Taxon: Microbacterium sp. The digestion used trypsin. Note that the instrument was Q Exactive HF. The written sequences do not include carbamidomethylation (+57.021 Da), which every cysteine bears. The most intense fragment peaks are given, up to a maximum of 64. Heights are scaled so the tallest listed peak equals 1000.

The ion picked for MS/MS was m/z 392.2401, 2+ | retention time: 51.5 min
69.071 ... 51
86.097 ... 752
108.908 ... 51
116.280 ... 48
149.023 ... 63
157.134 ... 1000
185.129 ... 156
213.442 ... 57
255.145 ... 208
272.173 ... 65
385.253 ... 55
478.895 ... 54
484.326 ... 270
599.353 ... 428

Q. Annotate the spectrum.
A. 272.173 (y2 +PR), 385.253 (y3 +L), 484.326 (y4 +V), 599.353 (y5 +D), 185.129 (b2 +AI), 255.145 (y2-NH3), 157.134 (a2), 86.097 (L/I immonium)

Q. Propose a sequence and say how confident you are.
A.
  AIDVLPR (confidence 0.99)